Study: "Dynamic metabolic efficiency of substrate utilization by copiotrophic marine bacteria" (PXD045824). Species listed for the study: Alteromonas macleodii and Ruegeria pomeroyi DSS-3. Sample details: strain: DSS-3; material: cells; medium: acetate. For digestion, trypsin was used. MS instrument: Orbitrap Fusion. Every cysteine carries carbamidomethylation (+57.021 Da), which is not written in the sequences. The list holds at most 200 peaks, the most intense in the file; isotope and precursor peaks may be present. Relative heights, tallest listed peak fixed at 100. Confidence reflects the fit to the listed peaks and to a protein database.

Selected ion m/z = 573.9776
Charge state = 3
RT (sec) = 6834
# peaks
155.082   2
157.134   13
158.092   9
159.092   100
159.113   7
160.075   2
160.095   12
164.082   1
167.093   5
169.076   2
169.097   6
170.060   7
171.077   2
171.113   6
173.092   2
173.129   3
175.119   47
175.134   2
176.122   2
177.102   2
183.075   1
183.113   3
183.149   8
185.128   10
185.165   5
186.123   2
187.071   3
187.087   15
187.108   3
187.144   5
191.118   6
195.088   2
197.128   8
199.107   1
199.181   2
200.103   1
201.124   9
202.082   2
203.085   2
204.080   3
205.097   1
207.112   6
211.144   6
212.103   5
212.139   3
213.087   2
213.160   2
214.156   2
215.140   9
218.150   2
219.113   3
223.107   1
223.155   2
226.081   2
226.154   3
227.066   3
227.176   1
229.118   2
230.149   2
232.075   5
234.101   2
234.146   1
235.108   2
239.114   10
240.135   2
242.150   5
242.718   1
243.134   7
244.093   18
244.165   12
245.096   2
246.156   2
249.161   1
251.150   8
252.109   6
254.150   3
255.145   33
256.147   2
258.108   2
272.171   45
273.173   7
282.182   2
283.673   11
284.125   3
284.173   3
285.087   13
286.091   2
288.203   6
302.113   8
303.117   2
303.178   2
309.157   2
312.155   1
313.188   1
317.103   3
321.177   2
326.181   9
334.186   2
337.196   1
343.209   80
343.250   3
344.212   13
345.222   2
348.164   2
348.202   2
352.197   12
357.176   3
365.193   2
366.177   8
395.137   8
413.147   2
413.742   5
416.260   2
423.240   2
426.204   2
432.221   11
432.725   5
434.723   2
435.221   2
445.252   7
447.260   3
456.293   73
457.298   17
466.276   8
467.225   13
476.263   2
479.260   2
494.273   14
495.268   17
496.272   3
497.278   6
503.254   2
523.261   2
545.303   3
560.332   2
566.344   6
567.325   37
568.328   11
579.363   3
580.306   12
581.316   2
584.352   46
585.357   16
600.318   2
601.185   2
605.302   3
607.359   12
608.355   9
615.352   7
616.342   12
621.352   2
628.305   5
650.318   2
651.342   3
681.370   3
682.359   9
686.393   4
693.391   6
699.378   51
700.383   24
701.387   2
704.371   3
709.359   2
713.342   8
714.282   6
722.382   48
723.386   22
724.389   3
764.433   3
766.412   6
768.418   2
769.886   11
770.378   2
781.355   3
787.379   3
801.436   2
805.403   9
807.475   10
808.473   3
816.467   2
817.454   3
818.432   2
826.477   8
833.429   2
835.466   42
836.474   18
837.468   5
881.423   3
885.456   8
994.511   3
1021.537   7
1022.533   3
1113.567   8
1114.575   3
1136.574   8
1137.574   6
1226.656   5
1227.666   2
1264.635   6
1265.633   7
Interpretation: AALTHLDLWDQLAPR
Est. probability: 99%
Modified residues: none
Theoretical neutral mass: 1718.9104 Da
Error: +0.3 ppm
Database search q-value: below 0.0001
From protein: Molybdate ABC transporter, periplasmic molybdate-binding protein (modA, Q5LVK2)
Position in protein: 150-164
Protein's organism: Ruegeria pomeroyi
Neutral mass: 1718.911 Da
Peak assignments: y1 +R (175.12) | y2 +P (272.17) | y3 +A (343.21) | y4 +L (456.29) | y5 +Q (584.35) | y6 +D (699.38) | y7 +W (885.46) | y9 +DL (1113.57) | y10 +L (1226.66) | y11++ +H (682.36) | b5 (494.27) | b6 +L (607.36) | b7 +D (722.38) | b8 +L (835.47) | b9 +W (1021.54) | b10 +D (1136.57) | b11 +Q (1264.64) | y1-NH3 (158.09) | y2-NH3 (255.15) | y3-NH3 (326.18) | y5-NH3 (567.33) | y6-H2O (681.37) | y7-NH3++ (434.72) | b5-H2O (476.26) | b7-H2O (704.37) | b8-H2O (817.45) | a5 (466.28) | a6 (579.36) | a8 (807.48) | internal AL-CO (157.13) | internal AP (169.10) | internal AL (185.13) | internal LT-CO (187.14) | internal LT-H2O (197.13) | internal LD-CO (201.12) | internal QL-CO (214.16) | internal LT (215.14) | internal HL-CO (223.16) | internal LD (229.12) | internal TH (239.11) | internal QL (242.15) | internal DQ (244.09) | internal HL (251.15) | internal LAP (282.18) | internal WD (302.11) | internal QLA (313.19) | internal LTH-H2O (334.19) | internal LTH (352.20) | internal DQL (357.18) | internal HLD (366.18) | internal THLD (467.23) | internal HLDL (479.26) | imm(W) (159.09) | imm(W) 13C (160.10) | y1 13C (176.12) | internal DQ 13C (245.10) | y2-NH3 13C (256.15) | y2 13C (273.17) | internal WD 13C (303.12) | y3 13C (344.21) | y7-NH3++ 13C (435.22) | y4 13C (457.30) | y5-NH3 13C (568.33) | y5 13C (585.36) | y6 13C (700.38) | y6 13C2 (701.39) | b7 13C (723.39) | b7 13C2 (724.39) | a8 13C (808.47) | b8 13C (836.47) | b9 13C (1022.53) | y9 13C (1114.58) | b10 13C (1137.57) | y10 13C (1227.67) | b11 13C (1265.63)